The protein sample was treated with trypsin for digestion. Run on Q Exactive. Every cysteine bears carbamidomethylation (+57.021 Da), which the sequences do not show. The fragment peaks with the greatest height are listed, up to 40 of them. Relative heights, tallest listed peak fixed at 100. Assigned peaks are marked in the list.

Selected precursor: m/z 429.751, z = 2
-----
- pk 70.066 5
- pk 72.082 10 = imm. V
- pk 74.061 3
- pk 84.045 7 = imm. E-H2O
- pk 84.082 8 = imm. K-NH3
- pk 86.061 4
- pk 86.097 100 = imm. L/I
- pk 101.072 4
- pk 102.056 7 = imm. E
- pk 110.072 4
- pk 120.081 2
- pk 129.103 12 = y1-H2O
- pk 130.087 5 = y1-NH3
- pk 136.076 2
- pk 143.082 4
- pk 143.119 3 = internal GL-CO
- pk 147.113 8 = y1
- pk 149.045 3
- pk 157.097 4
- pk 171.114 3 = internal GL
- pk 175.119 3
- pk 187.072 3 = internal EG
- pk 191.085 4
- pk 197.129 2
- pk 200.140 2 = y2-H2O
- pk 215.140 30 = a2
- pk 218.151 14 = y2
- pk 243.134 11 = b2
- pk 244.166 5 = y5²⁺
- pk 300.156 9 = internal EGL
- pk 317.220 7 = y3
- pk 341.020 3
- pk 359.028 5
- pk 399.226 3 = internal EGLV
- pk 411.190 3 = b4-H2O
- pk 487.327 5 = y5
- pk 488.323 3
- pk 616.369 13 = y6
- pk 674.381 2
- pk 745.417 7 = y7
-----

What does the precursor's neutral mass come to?
With 1.00728 as the proton mass, (m/z − 1.00728) × 2 = 857.487 Da.

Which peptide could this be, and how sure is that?
LEEGLVAK
How sure: confident, 99%

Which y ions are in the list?
y1, y2, y3, y5, y6 and y7.

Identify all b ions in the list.
b2.

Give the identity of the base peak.
The peak at m/z 86.097 comes from imm. L/I, that is, the immonium ion of leucine or isoleucine.